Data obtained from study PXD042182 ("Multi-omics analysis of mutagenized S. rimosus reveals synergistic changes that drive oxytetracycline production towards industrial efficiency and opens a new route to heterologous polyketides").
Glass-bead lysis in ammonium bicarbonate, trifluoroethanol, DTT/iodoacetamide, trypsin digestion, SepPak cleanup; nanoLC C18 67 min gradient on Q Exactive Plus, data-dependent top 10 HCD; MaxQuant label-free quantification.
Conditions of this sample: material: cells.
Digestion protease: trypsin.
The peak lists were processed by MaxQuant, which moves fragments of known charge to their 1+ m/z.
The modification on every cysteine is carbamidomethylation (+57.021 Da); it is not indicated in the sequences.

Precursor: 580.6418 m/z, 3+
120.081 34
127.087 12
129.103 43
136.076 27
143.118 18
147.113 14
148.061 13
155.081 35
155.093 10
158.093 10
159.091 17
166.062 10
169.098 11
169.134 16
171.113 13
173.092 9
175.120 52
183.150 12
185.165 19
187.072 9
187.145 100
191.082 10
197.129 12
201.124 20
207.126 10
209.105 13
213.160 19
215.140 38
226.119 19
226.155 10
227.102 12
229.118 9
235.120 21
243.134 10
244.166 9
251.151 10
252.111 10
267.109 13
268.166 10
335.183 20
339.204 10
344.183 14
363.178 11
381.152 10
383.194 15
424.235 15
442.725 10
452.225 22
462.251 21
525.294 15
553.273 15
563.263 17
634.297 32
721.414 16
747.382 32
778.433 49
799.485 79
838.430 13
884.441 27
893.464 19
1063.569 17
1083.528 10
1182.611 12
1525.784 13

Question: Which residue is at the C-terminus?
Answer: Residue: arginine (R).

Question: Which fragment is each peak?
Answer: 158.093 [y1-NH3], 175.120 [y1], 187.145 [a2], 197.129 [b2-H2O], 215.140 [b2], 344.183 [TLE internal], 442.725 [y8(2+)], 462.251 [y4], 634.297 [y6], 747.382 [y7], 884.441 [y8], 1182.611 [y11], 1525.784 [y14]

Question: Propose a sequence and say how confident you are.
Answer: TLTLEVAQHLGDGMVR - 99%